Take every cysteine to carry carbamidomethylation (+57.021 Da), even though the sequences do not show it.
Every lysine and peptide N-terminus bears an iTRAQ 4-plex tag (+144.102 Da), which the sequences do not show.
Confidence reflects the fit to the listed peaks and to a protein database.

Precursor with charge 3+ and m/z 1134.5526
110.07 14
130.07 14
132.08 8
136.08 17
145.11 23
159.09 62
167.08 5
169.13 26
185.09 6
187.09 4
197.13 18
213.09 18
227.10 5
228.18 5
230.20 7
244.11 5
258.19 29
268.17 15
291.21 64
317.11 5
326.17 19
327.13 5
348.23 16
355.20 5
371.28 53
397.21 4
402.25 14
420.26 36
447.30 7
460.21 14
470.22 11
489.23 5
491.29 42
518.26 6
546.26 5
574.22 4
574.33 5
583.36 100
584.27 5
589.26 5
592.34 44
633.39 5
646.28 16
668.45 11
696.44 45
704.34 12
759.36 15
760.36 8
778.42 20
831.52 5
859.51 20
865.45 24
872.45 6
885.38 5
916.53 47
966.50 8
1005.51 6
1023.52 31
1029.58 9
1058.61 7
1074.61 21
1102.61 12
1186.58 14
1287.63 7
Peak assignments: y1 at 291.21; y2 at 420.26; y3 at 491.29; y4 at 592.34; y5 at 778.42; y6 at 865.45; y7 at 966.50; y8 at 1023.52; y9 at 1186.58; y10 at 1287.63; b1 at 258.19; b2 at 371.28; b4 at 583.36; b5 at 696.44; b6 at 859.51; b7 at 916.53; b8 at 1102.61; y2-H2O at 402.25; y4-H2O at 574.33; y8-H2O at 1005.51; a1 at 230.20; a5 at 668.45; a6 at 831.52; a8 at 1074.61; internal-PV-CO at 169.13; internal-PD-CO at 185.09; internal-PV at 197.13; internal-PD at 213.09; internal-GW at 244.11; internal-PVA at 268.17; internal-SDN at 317.11; internal-LPD at 326.17; internal-PVAS at 355.20; internal-PVASD at 470.22; internal-PDIY at 489.23; Y immonium at 136.08; W immonium at 159.09; tag ion at 145.11
Putative peptide: LLPDIYGWPVASDNWDQTYGTSWTAEK (confidence 0.99)
PTMs: only the fixed ones
Error: -4.0 ppm
Explained intensity: 81%
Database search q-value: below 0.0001
Species: Mus musculus
Measured neutral mass: 3400.636 Da
Order not fixed by the main ion series: P3-D4, P9-Q17

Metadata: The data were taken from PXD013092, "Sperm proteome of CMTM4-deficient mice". In terms of species, the sample is from Mus musculus. The sample: material: sperm; itraq mix: Cmtm4 knockout and wild type. The enzyme used for digestion was trypsin. Data acquired on Q Exactive.